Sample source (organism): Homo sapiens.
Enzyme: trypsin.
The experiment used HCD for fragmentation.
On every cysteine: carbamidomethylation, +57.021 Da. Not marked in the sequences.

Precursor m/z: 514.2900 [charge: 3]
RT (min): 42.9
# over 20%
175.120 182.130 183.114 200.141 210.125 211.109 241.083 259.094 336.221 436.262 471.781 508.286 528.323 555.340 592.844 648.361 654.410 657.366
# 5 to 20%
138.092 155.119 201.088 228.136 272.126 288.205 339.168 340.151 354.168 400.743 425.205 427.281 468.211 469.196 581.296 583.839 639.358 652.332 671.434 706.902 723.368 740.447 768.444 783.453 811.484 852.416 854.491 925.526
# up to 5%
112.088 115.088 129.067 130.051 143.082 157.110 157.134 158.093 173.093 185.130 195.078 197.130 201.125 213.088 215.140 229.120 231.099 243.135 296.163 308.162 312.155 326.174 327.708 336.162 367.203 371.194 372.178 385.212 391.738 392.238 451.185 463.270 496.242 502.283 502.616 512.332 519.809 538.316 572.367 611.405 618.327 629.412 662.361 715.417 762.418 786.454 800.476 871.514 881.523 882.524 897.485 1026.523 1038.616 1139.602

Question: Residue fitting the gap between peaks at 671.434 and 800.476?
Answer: A residue mass of 129.043, that of glutamate (E), matches the observed gap of 129.042.

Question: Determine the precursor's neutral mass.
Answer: 1539.848 Da, calculated as (m/z − 1.00728) × 3.

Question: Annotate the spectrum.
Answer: 112.088 = immonium R-NH3, 115.088 = AA-CO internal, 143.082 = AA internal, 157.110 = y1-H2O, 157.134 = LA-CO internal, 158.093 = y1-NH3, 173.093 = AE-CO internal, 175.120 = y1, 185.130 = LA internal, 200.141 = a2, 201.088 = AE internal, 201.125 = VE-CO internal, 210.125 = b2-H2O, 211.109 = b2-NH3, 215.140 = EL-CO internal, 228.136 = b2, 229.120 = VE internal, 231.099 = EE-CO internal, 241.083 = EE-H2O internal, 243.135 = EL internal, 259.094 = EE internal, 272.126 = AAE internal, 288.205 = y2, 327.708 = y5-NH3++, 336.221 = y5++, 339.168 = b3-H2O, 340.151 = b3-NH3, 354.168 = EEL-H2O internal, 371.194 = AAEV internal, 372.178 = EEL internal, 385.212 = ELAA internal, 391.738 = y6-H2O++, 400.743 = y6++, 427.281 = y3-NH3, 436.262 = y7++, 463.270 = y8-NH3++, 468.211 = b4-H2O, 469.196 = b4-NH3, 471.781 = y8++, 508.286 = parent-H2O+++, 519.809 = y9-NH3++, 528.323 = y9++, 555.340 = y4-NH3, 572.367 = y4, 581.296 = b5-H2O, 583.839 = y10-H2O++, 592.844 = y10++, 618.327 = b11-H2O++, 648.361 = y11-H2O++, 652.332 = b6-H2O, 654.410 = y5-NH3, 657.366 = y11++, 671.434 = y5, 706.902 = y12++, 723.368 = b7-H2O, 783.453 = y6-NH3, 800.476 = y6, 852.416 = b8-H2O, 854.491 = y7-NH3, 871.514 = y7, 925.526 = y8-NH3, 1038.616 = y9-NH3

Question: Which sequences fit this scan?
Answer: QVEELAAEVQRLR
Reliability: very high